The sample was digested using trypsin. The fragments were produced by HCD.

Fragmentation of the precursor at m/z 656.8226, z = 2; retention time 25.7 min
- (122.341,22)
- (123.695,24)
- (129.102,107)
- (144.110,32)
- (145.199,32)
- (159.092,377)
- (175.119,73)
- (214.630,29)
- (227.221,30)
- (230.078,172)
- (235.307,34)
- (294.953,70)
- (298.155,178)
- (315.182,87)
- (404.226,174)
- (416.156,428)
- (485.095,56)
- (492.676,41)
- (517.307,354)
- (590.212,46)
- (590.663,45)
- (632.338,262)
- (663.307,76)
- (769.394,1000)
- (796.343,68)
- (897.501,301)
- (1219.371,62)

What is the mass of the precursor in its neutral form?
Computed: 1311.631 Da. Method: (m/z − 1.00728) × 2.

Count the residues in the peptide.
Peptide length = 10 residues.

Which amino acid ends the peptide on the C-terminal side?
Arginine (R).

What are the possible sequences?
NDWKHN(deam)ITQR
Chance of being right: 99%

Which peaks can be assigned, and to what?
y1 at 175.119 | y3 at 404.226 | y4 at 517.307 | y5 at 632.338 | y6 at 769.394 | y7 at 897.501 | b2 at 230.078 | b3 at 416.156 | b6 at 796.343 | b5-H2O at 663.307 | int. WK at 315.182 | W immonium at 159.092